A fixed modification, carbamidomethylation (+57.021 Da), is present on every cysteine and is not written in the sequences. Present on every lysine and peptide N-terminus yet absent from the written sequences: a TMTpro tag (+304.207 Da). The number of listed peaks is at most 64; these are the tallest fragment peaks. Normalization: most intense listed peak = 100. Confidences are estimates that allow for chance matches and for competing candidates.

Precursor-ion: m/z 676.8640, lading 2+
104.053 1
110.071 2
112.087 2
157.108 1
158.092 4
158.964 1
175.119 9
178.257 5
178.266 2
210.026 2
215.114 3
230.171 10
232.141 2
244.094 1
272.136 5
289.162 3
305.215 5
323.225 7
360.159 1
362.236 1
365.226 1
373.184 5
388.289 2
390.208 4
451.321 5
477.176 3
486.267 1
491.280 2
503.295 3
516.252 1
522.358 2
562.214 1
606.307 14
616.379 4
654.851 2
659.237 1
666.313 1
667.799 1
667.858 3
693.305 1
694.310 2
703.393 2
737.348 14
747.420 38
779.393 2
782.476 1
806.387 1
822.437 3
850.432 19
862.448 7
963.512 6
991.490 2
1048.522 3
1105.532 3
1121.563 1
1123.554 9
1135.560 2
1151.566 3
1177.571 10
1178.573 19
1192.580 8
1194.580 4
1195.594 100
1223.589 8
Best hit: GEDMLITGGR
Certainty: 99%
Other possibilities: -
Mods: only the fixed ones; Molecular formula: C50[13C]7H98N14[15N]2O19S; Calculated monoisotopic mass: 1351.7090 Da; Backbone bonds with an ion: 9 of 9; Organism: Mus musculus
Fragment matches:
175.119  y1
232.141  y2
289.162  y3
390.208  y4
503.295  y5
616.379  y6
747.420  y7
862.448  y8
991.490  y9
362.236  b1
491.280  b2
606.307  b3
737.348  b4
850.432  b5
963.512  b6
157.108  y1-H2O
158.092  y1-NH3
215.114  y2-NH3
272.136  y3-NH3
373.184  y4-NH3
486.267  y5-NH3
822.437  a5
667.858  parent-H2O++
360.159  int. DML
104.053  imm M
112.087  imm R-NH3
305.215  whole tag

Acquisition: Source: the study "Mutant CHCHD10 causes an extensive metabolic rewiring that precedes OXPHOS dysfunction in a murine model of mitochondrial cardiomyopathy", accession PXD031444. The sample was obtained from Mus musculus. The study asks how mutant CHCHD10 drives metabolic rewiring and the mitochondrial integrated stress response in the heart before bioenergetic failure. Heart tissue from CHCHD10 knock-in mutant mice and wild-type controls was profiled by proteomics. Sample conditions: material: heart. The proteins underwent trypsin digestion. Note that the data were acquired on Orbitrap Fusion Lumos with HCD fragmentation.